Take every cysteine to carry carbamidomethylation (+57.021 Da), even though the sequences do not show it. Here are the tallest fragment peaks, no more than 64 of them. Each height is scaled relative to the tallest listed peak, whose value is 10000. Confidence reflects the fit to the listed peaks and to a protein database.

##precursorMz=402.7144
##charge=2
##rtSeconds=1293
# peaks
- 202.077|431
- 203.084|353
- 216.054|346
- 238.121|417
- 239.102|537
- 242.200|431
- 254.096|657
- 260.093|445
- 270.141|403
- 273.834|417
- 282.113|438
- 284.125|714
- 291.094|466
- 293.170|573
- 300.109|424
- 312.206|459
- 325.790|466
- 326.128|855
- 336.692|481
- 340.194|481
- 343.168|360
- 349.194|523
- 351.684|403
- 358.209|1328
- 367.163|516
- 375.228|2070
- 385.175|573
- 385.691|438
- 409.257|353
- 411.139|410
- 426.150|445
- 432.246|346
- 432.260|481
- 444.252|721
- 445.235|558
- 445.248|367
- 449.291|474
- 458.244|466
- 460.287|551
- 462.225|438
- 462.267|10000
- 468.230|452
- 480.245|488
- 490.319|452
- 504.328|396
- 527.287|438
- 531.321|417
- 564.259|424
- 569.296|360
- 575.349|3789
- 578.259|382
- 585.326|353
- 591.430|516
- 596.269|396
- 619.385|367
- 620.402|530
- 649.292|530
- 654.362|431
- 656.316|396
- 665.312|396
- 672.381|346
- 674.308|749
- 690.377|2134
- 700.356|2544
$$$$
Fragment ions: y3 375.228 | y4 462.267 | y5 575.349 | y6 690.377 | y3-17 358.209 | y4-18 444.252 | y4-17 445.235 | y6-18^2+ 336.692
Potential peptides:
* NDLSSLR (prob. 0.95)
Modifications: none | Formula: C32H57N11O13 | Mass error: +0.6 ppm | Explained intensity: 43% | Observed mass: 803.414 Da | Order not shown by the fragments: S5-R7

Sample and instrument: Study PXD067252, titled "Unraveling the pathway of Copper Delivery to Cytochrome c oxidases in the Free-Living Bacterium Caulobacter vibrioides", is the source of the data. Sample origin: Caulobacter vibrioides NA1000. Conditions of this sample: strain: NA1000; material: whole cells. Proteins were cut into peptides with trypsin. Acquired on timsTOF Pro.